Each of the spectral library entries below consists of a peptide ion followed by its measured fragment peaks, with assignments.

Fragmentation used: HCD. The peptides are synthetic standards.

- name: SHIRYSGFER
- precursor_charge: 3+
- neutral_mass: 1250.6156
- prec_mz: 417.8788
#MZ | rel_int | Annotation
110.071 | 3 | immonium H
120.081 | 4 | immonium F
129.102 | 13 | 
130.086 | 3 | 
136.076 | 3 | immonium Y
141.102 | 7 | 
147.113 | 7 | 
169.097 | 10 | 
170.060 | 5 | 
175.119 | 10 | y1
183.149 | 9 | 
197.103 | 7 | a2
208.072 | 6 | 
211.144 | 6 | 
225.098 | 27 | b2
233.132 | 4 | 
247.645 | 3 | b4²⁺
282.181 | 3 | 
360.683 | 8 | 
385.236 | 8 | 
388.236 | 4 | 
388.868 | 53 | y9³⁺
394.240 | 29 | 
411.547 | 8 | 
411.878 | 15 | p-H2O³⁺
457.727 | 12 | y7²⁺
476.782 | 7 | 
485.788 | 56 | 
508.251 | 6 | y4
514.270 | 100 | y8²⁺
532.291 | 6 | 
539.259 | 3 | b9²⁺
542.329 | 25 | 
572.341 | 3 | 
573.343 | 5 | 
582.800 | 7 | y9²⁺
590.856 | 13 | 
595.284 | 3 | y5
720.358 | 5 | 
824.462 | 4 | 
//
Conf.: 0.99

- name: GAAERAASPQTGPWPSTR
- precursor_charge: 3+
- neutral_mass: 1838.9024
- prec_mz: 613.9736
#MZ | rel_int | Annotation
115.087 | 13 | 
127.087 | 5 | GP-CO internal
129.066 | 7 | b2
129.102 | 14 | 
155.081 | 9 | GP internal
159.091 | 7 | immonium W
175.119 | 11 | y1
226.118 | 22 | PQ internal
256.145 | 12 | PW-CO internal
284.139 | 14 | PW internal
309.155 | 7 | PQT-H2O internal
327.167 | 5 | PQT internal
363.198 | 6 | y3
372.194 | 15 | y6²⁺
406.206 | 9 | b9²⁺
443.225 | 14 | y4-NH3
460.250 | 100 | y4
470.235 | 5 | b10²⁺
485.243 | 5 | b5
540.263 | 8 | b12-H2O²⁺
555.275 | 6 | y10-NH3²⁺
586.291 | 5 | 
599.327 | 9 | a7
627.320 | 22 | b7
646.329 | 21 | y5
686.357 | 16 | a8
696.342 | 21 | b8-H2O
714.352 | 75 | b8
726.352 | 5 | y6-NH3
743.382 | 75 | y6
800.404 | 49 | y7
828.430 | 6 | 
856.430 | 7 | y16²⁺
901.451 | 49 | y8
911.462 | 8 | a10
939.465 | 18 | b10
1012.500 | 12 | 
1029.515 | 5 | y9
1040.517 | 6 | b11
1097.534 | 14 | b12
//
Conf.: 0.99

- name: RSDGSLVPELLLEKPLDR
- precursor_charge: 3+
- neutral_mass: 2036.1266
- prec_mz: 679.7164
#MZ | rel_int | Annotation
120.081 | 11 | 
129.102 | 41 | 
175.119 | 64 | y1
183.149 | 10 | 
199.107 | 26 | PE-CO internal
199.180 | 13 | LL-CO internal
227.102 | 67 | PE internal
227.175 | 11 | LL internal
240.134 | 23 | EK-H2O internal
243.134 | 7 | EL internal
244.140 | 12 | b2
258.145 | 7 | EK internal
262.151 | 11 | 
326.171 | 8 | VPE internal
340.186 | 42 | PEL internal
359.167 | 69 | b3
435.756 | 6 | y7²⁺
440.251 | 7 | 
453.270 | 11 | PELL internal
483.256 | 15 | y4-NH3
485.207 | 7 | b5-H2O
500.282 | 78 | y4
503.220 | 23 | b5
588.309 | 33 | a6
616.305 | 77 | b6
628.378 | 55 | y5
687.377 | 54 | a7
715.372 | 100 | b7
739.411 | 10 | y6-H2O
757.419 | 56 | y6
870.504 | 62 | y7
913.472 | 14 | a9
941.468 | 70 | b9
983.587 | 30 | y8
1026.561 | 10 | a10
1054.551 | 21 | b10
1096.671 | 14 | y9
1139.640 | 9 | a11
1167.639 | 10 | b11
1322.766 | 25 | y11
//
Conf.: 0.99

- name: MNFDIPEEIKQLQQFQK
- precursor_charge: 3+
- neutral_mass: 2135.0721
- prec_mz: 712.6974
#MZ | rel_int | Annotation
104.053 | 8 | immonium M
120.081 | 10 | immonium F
129.102 | 19 | y1-H2O
136.075 | 5 | 
140.070 | 4 | 
147.113 | 10 | y1
155.082 | 7 | 
175.119 | 6 | 
201.069 | 5 | 
201.123 | 5 | 
227.175 | 4 | 
229.064 | 8 | b2-NH3
234.124 | 4 | NF-CO internal
243.116 | 5 | 
244.165 | 4 | 
246.091 | 22 | b2
262.119 | 5 | NF internal
268.166 | 4 | 
305.182 | 4 | 
377.145 | 4 | NFD internal
416.181 | 7 | 
491.158 | 10 | b4-NH3
508.185 | 5 | b4
703.390 | 5 | 
703.879 | 5 | 
706.718 | 4 | 
707.023 | 7 | p-NH3³⁺
758.412 | 100 | y12²⁺
770.450 | 4 | 
791.439 | 5 | y6
814.953 | 21 | y13²⁺
872.468 | 29 | y14²⁺
919.498 | 5 | y7
937.492 | 4 | y15-NH3²⁺
946.001 | 47 | y15²⁺
995.011 | 6 | 
1003.027 | 19 | y16²⁺
1047.591 | 4 | y8
1156.582 | 7 | 
1270.717 | 4 | 
//
Conf.: 0.99

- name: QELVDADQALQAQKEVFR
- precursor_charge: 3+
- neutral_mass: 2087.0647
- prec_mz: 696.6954
#MZ | rel_int | Annotation
110.071 | 16 | 
120.081 | 46 | immonium F
129.066 | 18 | 
129.102 | 100 | 
130.086 | 17 | 
136.075 | 28 | 
141.102 | 36 | 
147.113 | 31 | 
169.097 | 60 | 
175.119 | 55 | y1
185.165 | 21 | 
187.071 | 16 | 
201.122 | 17 | 
212.104 | 15 | 
230.114 | 23 | a2
240.098 | 28 | b2-H2O
240.133 | 15 | 
241.081 | 15 | b2-NH3
243.134 | 15 | 
244.093 | 18 | 
253.155 | 18 | 
258.108 | 19 | b2
268.165 | 29 | 
270.144 | 14 | 
315.129 | 18 | ADQ internal
421.255 | 15 | y3
541.334 | 88 | 
550.304 | 16 | 
567.277 | 14 | b5-H2O
678.393 | 16 | y5
737.329 | 19 | 
806.451 | 19 | y6
851.409 | 52 | 
877.489 | 42 | y7
980.448 | 24 | 
988.525 | 15 | y8-NH3
1005.546 | 45 | y8
1118.627 | 30 | y9
1165.561 | 31 | 
1189.666 | 17 | y10
//
Conf.: 0.99